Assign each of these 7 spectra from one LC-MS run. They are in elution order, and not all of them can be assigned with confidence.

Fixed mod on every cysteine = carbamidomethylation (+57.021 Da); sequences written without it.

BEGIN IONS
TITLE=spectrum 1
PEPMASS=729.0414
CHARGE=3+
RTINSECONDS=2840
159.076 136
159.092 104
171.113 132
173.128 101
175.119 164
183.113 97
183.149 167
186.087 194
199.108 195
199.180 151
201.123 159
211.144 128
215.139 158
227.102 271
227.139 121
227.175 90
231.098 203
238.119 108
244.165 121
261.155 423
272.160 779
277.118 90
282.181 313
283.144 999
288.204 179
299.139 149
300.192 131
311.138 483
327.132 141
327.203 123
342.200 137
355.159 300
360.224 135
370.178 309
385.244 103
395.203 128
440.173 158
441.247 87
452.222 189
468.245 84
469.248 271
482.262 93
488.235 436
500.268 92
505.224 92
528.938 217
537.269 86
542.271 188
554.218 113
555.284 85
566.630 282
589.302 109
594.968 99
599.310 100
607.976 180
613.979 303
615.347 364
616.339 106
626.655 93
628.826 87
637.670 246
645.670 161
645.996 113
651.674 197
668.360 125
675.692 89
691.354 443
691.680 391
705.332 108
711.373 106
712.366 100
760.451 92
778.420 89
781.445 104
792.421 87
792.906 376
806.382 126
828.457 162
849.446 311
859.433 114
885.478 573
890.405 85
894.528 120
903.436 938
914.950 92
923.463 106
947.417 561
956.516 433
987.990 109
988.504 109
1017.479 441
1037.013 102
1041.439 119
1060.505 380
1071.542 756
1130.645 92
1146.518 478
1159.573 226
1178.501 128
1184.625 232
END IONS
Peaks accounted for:
* 183.149 = a2
* 211.144 = b2
* 468.245 = b4
* 488.235 = y5
* 537.269 = b5-H2O
* 668.360 = b6
* 781.445 = b7
* 792.421 = b14^2
* 849.446 = b15^2
* 859.433 = y16^2
* 894.528 = b8
* 914.950 = y17-NH3^2
* 923.463 = y17^2
* 987.990 = y18^2
* 1041.439 = y10
* 1178.501 = y11
Best hit: IPEQSIILLHACAHNPTGVD [high]

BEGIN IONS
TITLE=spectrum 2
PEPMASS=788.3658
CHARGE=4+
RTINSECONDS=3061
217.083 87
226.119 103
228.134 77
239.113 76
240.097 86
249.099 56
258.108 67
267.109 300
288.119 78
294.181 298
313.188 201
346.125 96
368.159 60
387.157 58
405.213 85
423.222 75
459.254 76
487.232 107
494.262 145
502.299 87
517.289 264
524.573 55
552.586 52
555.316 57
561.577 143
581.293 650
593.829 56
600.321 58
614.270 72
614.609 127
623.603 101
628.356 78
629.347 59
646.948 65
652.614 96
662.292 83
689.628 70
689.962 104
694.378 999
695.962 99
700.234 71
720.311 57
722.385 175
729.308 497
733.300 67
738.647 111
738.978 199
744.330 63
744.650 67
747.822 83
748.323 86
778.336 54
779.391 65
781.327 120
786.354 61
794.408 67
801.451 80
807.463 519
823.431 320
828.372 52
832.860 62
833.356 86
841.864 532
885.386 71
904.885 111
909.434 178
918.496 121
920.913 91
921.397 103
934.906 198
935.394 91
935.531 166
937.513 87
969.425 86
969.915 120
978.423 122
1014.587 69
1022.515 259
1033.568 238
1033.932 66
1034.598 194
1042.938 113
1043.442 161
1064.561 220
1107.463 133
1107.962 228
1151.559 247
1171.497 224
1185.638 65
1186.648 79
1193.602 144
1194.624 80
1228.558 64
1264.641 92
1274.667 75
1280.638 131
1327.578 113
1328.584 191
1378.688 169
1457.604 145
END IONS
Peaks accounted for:
* 217.083 = internal SE
* 226.119 = internal PQ
* 239.113 = a2
* 240.097 = internal EQ-H2O
* 249.099 = b2-H2O
* 258.108 = internal EQ
* 267.109 = b2
* 288.119 = internal SAE
* 294.181 = y2
* 346.125 = internal SEE
* 368.159 = b3
* 405.213 = y3-H2O
* 423.222 = y3
* 459.254 = y8-H2O^2
* 494.262 = y4
* 561.577 = b14^3
* 581.293 = y5
* 623.603 = b15^3
* 652.614 = b16^3
* 662.292 = b5
* 694.378 = y6
* 720.311 = b12-H2O^2
* 729.308 = b12^2
* 738.647 = b18^3
* 738.978 = b18^3 13C
* 781.327 = b19^3
* 807.463 = y7
* 832.860 = b14-H2O^2
* 833.356 = b14-NH3^2
* 841.864 = b14^2
* 918.496 = y8-NH3
* 934.906 = b15^2
* 935.531 = y8
* 969.425 = b16-H2O^2
* 969.915 = b16-NH3^2
* 978.423 = b16^2
* 1033.932 = b17-H2O^2
* 1042.938 = b17^2
* 1043.442 = b17^2 13C
* 1064.561 = y9
* 1107.463 = b18^2
* 1107.962 = b18^2 13C
* 1171.497 = b19^2
* 1193.602 = y10
* 1280.638 = y11
* 1457.604 = b12
Best hit: HETFFKDDANHDPQWSEEQIISAEFK via the M+2 peak [very high]

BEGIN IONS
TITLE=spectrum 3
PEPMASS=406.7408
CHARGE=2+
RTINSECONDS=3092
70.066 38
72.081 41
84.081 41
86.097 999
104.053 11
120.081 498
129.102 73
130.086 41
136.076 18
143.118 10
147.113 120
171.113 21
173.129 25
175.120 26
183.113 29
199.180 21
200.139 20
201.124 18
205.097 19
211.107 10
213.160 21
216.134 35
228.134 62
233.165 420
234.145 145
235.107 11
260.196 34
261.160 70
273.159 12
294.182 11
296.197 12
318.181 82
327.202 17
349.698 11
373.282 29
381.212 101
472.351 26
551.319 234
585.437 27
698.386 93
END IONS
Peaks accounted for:
* 84.081 = imm K-NH3
* 86.097 = imm L/I
* 120.081 = imm F
* 129.102 = y1-H2O
* 130.086 = y1-NH3
* 143.118 = internal GL-CO
* 147.113 = y1
* 171.113 = internal GL
* 205.097 = internal FG
* 216.134 = y2-H2O
* 233.165 = a2
* 234.145 = y2
* 235.107 = internal FS
* 261.160 = b2
* 318.181 = b3
* 349.698 = y6^2
* 381.212 = y3
* 551.319 = y5
* 698.386 = y6
Best hit: LFGLFSK via the M+1 peak [low]; LFGIFSK via the M+1 peak [low]
The I/L forms fit the peaks equally well.

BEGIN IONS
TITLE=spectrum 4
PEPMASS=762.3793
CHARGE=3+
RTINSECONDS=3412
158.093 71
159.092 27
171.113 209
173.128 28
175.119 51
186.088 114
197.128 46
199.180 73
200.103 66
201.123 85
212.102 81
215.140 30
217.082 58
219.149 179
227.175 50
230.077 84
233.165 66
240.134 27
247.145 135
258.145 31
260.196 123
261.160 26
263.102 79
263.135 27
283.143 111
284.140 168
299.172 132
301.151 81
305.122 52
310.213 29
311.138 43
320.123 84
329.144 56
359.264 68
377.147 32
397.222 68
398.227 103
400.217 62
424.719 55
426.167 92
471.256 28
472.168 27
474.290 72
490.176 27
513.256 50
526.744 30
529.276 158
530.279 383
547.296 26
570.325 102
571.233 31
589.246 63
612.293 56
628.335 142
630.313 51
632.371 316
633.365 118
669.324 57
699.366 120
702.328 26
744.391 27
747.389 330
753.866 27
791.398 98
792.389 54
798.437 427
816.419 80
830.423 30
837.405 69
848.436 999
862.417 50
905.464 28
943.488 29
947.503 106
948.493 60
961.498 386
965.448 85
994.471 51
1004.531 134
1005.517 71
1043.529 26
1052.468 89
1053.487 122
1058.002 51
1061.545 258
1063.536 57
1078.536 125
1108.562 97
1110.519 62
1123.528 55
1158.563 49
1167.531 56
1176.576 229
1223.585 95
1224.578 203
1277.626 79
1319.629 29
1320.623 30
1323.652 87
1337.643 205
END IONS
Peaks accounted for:
* 171.113 = b2
* 173.128 = internal VT-CO
* 201.123 = internal VT
* 217.082 = internal TD
* 230.077 = internal DGG
* 240.134 = internal GVT-H2O
* 258.145 = internal GVT
* 260.196 = y2
* 263.102 = internal FD
* 283.143 = internal YF-CO
* 301.151 = internal GDK
* 311.138 = internal YF
* 320.123 = internal FDG
* 329.144 = internal DGGV
* 359.264 = y3
* 377.147 = internal FDGG
* 400.217 = internal VGDK
* 424.719 = y8^2
* 426.167 = internal YFD
* 471.256 = b5
* 474.290 = y4
* 570.325 = b6
* 612.293 = b11^2
* 669.324 = b13^2
* 699.366 = b7
* 747.389 = y7
* 798.437 = b8
* 830.423 = y8-H2O
* 848.436 = y8
* 943.488 = b9-H2O
* 947.503 = y9
* 961.498 = b9
* 1004.531 = y10
* 1043.529 = y11-H2O
* 1061.545 = y11
* 1108.562 = b10
* 1158.563 = y12-H2O
* 1176.576 = y12
* 1223.585 = b11
* 1319.629 = b13-H2O
* 1320.623 = b13-NH3
* 1323.652 = y13
* 1337.643 = b13
Best hit: AVGDKVEVYFDGGVTDGTDVLK via the M+1 peak [high]

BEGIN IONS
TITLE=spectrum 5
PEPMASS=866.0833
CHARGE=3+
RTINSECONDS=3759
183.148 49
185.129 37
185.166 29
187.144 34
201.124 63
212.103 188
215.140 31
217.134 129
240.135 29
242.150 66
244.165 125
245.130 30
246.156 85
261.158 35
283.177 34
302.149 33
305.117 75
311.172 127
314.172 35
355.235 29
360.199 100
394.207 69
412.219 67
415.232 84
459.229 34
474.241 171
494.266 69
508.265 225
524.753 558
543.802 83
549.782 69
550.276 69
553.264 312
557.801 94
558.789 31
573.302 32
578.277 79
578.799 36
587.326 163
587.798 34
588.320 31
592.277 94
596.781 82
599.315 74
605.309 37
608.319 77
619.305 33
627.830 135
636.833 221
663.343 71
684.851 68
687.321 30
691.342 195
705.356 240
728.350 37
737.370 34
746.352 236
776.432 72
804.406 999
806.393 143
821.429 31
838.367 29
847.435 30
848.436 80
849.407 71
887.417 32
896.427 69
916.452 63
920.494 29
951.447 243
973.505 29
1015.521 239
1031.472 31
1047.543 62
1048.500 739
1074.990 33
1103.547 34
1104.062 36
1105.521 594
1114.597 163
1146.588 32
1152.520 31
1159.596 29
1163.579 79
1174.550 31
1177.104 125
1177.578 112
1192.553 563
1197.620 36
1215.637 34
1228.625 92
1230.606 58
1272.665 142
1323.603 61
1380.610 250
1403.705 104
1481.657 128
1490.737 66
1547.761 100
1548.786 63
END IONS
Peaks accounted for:
* 201.124 = internal VT
* 212.103 = internal PN
* 217.134 = internal PF-CO
* 245.130 = internal PF
* 246.156 = y2
* 302.149 = internal GPF
* 311.172 = internal PNV
* 360.199 = y3
* 412.219 = internal PNVT
* 474.241 = y4
* 508.265 = b9^2
* 524.753 = y9^2
* 553.264 = y10^2
* 557.801 = b10^2
* 587.326 = y5
* 592.277 = internal PEDHL
* 596.781 = y11^2
* 599.315 = b11-H2O^2
* 608.319 = b11^2
* 627.830 = b12-H2O^2
* 636.833 = b12^2
* 663.343 = a6
* 691.342 = b6
* 705.356 = internal PEDHLL
* 951.447 = y8
* 1015.521 = b9
* 1031.472 = y9-NH3
* 1048.500 = y9
* 1105.521 = y10
* 1114.597 = b10
* 1174.550 = y11-H2O
* 1192.553 = y11
* 1197.620 = b11-H2O
* 1215.637 = b11
* 1272.665 = b12
* 1323.603 = y12
* 1380.610 = y13
* 1403.705 = b13
* 1481.657 = y14
* 1490.737 = b14
* 1547.761 = b15
Best hit: VPEDHLLPNVTGMSGPFGCLNNAR via the M+1 peak [very high]

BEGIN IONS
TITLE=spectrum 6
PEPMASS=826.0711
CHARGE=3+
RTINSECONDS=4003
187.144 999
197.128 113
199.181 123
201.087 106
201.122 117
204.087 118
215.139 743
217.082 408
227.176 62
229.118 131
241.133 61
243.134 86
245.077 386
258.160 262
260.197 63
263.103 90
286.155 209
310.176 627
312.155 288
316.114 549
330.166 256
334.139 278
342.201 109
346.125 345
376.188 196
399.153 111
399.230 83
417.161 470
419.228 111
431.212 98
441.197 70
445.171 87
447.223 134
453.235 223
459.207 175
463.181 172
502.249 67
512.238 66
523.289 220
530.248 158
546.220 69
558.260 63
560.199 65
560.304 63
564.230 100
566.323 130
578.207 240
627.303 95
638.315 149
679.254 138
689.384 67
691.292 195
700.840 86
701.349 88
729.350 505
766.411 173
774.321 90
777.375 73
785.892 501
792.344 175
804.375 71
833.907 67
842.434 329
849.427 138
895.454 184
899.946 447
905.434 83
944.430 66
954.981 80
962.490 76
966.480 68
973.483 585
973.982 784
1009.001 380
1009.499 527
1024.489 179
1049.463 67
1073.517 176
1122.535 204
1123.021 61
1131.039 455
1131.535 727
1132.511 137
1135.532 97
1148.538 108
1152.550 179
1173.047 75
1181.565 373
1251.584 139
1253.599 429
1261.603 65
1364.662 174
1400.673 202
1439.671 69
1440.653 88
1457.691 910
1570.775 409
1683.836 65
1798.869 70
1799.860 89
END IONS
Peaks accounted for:
* 187.144 = a2
* 197.128 = b2-H2O
* 199.181 = internal IL-CO
* 201.087 = internal EA
* 201.122 = internal DI-CO
* 215.139 = b2
* 217.082 = internal TD
* 227.176 = internal IL
* 229.118 = internal DI
* 245.077 = internal DE
* 263.103 = internal FD
* 310.176 = y2
* 312.155 = b3-H2O
* 316.114 = internal DEA
* 330.166 = b3
* 334.139 = internal AFD
* 342.201 = internal DIL
* 346.125 = internal TDE
* 376.188 = internal FDI
* 417.161 = internal TDEA
* 419.228 = internal LGFT
* 431.212 = a4
* 441.197 = b4-H2O
* 447.223 = internal AFDI
* 459.207 = b4
* 463.181 = internal DEAF
* 502.249 = a5
* 512.238 = b5-H2O
* 523.289 = y4
* 530.248 = b5
* 627.303 = y10^2
* 638.315 = y5
* 700.840 = y11^2
* 729.350 = y12^2
* 766.411 = y6
* 774.321 = b7-H2O
* 777.375 = y13-NH3^2
* 785.892 = y13^2
* 792.344 = b7
* 842.434 = y14^2
* 895.454 = y7
* 899.946 = y15^2
* 905.434 = b8
* 973.483 = y16^2
* 973.982 = y16^2 13C
* 1009.001 = y17^2
* 1009.499 = y17^2 13C
* 1024.489 = y8
* 1073.517 = y18^2
* 1122.535 = y19-NH3^2
* 1131.039 = y19^2
* 1131.535 = y19^2 13C
* 1135.532 = y9-NH3
* 1152.550 = y9
* 1173.047 = y20-NH3^2
* 1181.565 = y20^2
* 1253.599 = y10
* 1400.673 = y11
* 1439.671 = y12-H2O
* 1440.653 = y12-NH3
* 1457.691 = y12
* 1570.775 = y13
* 1798.869 = y15
* 1799.860 = y15 13C
Best hit: ITDEAFDILGFTQEEKDNVYK via the M+1 peak [low]; LTDEAFDILGFTQEEKDNVYK via the M+1 peak [low]
The I/L forms fit the peaks equally well.

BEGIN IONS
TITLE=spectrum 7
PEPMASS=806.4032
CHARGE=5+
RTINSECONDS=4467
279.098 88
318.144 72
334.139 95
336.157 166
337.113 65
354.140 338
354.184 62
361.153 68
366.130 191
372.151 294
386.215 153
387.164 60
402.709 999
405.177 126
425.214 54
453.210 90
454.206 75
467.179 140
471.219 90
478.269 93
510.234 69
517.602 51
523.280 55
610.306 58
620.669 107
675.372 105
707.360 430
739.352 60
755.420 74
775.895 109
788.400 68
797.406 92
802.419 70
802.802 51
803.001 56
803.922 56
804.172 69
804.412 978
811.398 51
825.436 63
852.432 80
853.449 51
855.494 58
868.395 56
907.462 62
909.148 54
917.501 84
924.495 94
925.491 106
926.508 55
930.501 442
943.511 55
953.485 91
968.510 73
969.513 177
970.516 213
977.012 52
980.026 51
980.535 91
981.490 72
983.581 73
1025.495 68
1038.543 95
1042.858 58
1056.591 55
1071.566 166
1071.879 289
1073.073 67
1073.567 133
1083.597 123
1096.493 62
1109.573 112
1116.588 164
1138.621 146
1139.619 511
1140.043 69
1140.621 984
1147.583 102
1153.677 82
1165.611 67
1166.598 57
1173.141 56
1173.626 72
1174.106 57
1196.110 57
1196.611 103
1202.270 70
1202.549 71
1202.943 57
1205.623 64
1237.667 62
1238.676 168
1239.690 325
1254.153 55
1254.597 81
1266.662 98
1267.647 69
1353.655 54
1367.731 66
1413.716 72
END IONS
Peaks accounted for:
* 318.144 = b3-H2O
* 336.157 = b3
* 354.184 = y6^2
* 361.153 = internal ISC
* 366.130 = internal SYD
* 386.215 = y3
* 402.709 = y7^2
* 405.177 = b4-H2O
* 467.179 = internal TSYD
* 517.602 = y13^3
* 523.280 = y4
* 610.306 = y5
* 620.669 = y16^3
* 707.360 = y6
* 775.895 = y13^2
* 804.412 = y7
* 825.436 = y14^2
* 917.501 = y8
* 930.501 = y16^2
* 980.026 = y17^2
* 980.535 = y17^2 13C
* 1071.566 = y28^3
* 1073.073 = y19^2
* 1073.567 = y19^2 13C
* 1116.588 = y20^2
* 1147.583 = y30^3
* 1165.611 = y10
* 1173.141 = y21^2
* 1237.667 = y22^2
* 1266.662 = y11
* 1413.716 = y12
Best hit: AYTSYDISCLQHLELSGEVPLVHFTFTLPPSHPNR via the M+2 peak [high]

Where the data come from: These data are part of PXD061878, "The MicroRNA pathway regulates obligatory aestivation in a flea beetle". Organism of origin: Psylliodes chrysocephalus. Sample conditions: material: whole body, adult females (pool of 4). Peptides were produced with trypsin as the protease. Setup: Q Exactive, HCD.